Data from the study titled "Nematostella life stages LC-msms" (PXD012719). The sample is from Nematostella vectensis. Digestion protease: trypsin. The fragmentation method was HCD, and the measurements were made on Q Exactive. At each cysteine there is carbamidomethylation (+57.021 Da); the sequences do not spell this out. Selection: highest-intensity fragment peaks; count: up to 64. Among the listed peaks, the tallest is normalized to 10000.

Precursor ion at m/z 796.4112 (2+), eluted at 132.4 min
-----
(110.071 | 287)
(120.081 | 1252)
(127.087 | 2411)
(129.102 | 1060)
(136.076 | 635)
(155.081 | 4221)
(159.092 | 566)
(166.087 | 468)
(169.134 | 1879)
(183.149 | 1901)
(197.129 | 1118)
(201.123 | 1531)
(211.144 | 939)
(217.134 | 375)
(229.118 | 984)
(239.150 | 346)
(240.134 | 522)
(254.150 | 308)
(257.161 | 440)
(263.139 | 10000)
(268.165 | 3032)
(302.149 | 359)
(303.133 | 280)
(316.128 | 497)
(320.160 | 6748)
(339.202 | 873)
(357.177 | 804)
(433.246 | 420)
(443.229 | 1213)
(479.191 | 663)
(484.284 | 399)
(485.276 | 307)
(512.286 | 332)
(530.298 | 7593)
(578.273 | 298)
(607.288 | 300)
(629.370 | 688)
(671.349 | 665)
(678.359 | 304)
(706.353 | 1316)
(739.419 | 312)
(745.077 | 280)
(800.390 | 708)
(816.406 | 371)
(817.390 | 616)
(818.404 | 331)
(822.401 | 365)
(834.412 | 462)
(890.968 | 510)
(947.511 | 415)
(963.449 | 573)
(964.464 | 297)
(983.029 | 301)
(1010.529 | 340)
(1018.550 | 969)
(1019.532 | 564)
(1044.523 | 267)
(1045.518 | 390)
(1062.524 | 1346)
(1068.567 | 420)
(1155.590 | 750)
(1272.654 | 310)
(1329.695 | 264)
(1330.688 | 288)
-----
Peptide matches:
1. DIQKWEYVPLGPF, probability 0.99
Mods: none
Error: -0.2 ppm
Backbone bonds with an ion: 11 of 12
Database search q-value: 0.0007
Source protein: Fumarylacetoacetase (NEMVEDRAFT_v1g241460, A7RY01)
Taxon: Nematostella vectensis
Measured neutral mass: 1590.808 Da
Specificity: one end was not made by the enzyme
Order not shown by the fragments: D1-I2
Identified fragments: imm F at 120.081, int(GP-CO) at 127.087, imm Y at 136.076, int(GP) at 155.081, imm W at 159.092, y1 at 166.087, int(VP-CO) at 169.134, int(PL-CO) at 183.149, int(VP) at 197.129, a2 at 201.123, int(PL) at 211.144, b2 at 229.118, int(QK) at 257.161, y2 at 263.139, int(PLG) at 268.165, y3-H2O at 302.149, int(WE) at 316.128, y3 at 320.160, b3 at 357.177, y4 at 433.246, int(WEY) at 479.191, b4 at 485.276, y5 at 530.298, int(KWEY) at 607.288, y6 at 629.370, b5 at 671.349, b6 at 800.390, b7 at 963.449, b8-H2O at 1044.523, b8-NH3 at 1045.518, b8 at 1062.524, b10 at 1272.654, b11 at 1329.695, b11 iso1 at 1330.688